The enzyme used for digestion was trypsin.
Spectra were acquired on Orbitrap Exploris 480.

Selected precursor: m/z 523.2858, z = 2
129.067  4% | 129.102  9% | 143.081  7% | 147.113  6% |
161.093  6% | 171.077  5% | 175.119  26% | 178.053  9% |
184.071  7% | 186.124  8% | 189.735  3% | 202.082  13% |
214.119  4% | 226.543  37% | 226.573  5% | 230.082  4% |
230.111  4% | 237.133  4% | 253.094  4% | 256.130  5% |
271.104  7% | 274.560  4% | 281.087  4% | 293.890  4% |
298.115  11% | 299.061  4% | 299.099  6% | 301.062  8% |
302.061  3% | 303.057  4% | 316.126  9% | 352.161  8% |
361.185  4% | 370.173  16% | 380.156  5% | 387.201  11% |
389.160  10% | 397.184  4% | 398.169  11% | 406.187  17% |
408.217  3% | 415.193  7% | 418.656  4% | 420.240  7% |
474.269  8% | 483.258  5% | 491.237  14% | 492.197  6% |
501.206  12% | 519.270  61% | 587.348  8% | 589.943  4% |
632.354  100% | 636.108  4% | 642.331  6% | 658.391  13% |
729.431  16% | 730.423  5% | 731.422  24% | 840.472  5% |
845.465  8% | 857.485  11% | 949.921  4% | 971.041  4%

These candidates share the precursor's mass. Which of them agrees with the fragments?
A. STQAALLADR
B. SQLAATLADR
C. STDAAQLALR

Answer: A (STQAALLADR).

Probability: 99%
Assigned peaks: 175.119 y(1) +R, 361.185 y(3) +AD, 474.269 y(4) +L, 587.348 y(5) +L, 658.391 y(6) +A, 729.431 y(7) +A, 857.485 y(8) +Q, 840.472 y(8)-17, 420.240 y(8)-18(2+), 171.077 b(2)-18, 370.173 b(4)-18, 161.093 a(2)
Further peaks fit a co-eluting peptide: GGSNVILC[Carbamidomethyl]AR, 2+, precursor 523.77. Ions: 202.082 b(3), 316.126 b(4), 406.187 y(3), 415.193 b(5), 519.270 y(4), 632.354 y(5), 731.422 y(6), 845.465 y(7)